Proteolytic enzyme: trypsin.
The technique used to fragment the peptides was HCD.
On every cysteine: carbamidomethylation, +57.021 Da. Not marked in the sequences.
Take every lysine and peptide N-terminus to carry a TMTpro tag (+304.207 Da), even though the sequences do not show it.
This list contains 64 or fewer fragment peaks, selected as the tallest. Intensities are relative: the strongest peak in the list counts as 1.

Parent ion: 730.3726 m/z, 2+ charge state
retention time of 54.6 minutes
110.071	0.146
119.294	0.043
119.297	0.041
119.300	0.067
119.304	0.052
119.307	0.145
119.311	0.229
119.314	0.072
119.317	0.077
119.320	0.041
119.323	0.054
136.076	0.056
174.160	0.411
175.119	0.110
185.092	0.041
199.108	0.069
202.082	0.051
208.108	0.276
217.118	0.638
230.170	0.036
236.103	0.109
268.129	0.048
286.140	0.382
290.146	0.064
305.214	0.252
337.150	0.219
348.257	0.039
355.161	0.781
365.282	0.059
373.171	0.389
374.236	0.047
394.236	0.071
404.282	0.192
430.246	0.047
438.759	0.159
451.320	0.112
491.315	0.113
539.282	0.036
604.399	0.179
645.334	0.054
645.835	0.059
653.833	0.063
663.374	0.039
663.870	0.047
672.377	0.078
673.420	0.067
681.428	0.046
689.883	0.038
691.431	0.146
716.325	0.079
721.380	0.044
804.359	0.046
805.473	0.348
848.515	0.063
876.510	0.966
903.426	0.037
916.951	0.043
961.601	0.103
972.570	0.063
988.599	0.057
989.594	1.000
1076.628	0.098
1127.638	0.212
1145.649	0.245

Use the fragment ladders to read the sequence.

The precursor at m/z 730.3726, charge 2+, has a neutral mass of 1458.731 Da.

b series, read from the N-terminus, beginning at a proton (1.007):
b1 404.282: +403.275 = V with the terminal +304.21
b2 491.315: +87.033 = S
b3 604.399: +113.084 = L/I
b4 691.431: +87.032 = S
b5 805.473: +114.042 = N
b6 876.510: +71.037 = A
b7 989.594: +113.084 = L/I
b8 1076.628: +87.034 = S
Step from the last b ion to MH+ less water: 365.10 = a gap that this step does not resolve

That gives VSLSNALS(365.10 Da); these steps do not settle the rest. L is written for L/I.

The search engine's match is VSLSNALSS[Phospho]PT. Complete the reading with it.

- S[Phospho]PT: calculated 365.099, observed 365.10
Calculated mass 1458.729 Da; observed 1458.731 Da.

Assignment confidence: confident, 99%
Peak annotations:
  199.11 y2-H2O
  202.08 internal-SN
  217.12 y2
  286.14 y3-H3PO4
  305.21 cleaved tag
  373.17 y4-H3PO4
  404.28 b1
  491.32 b2
  604.40 b3
  673.42 b4-H2O
  691.43 b4
  805.47 b5
  848.52 a6
  876.51 b6
  961.60 a7
  972.57 b7-NH3
  989.59 b7
  1076.63 b8
  1145.65 b9-H3PO4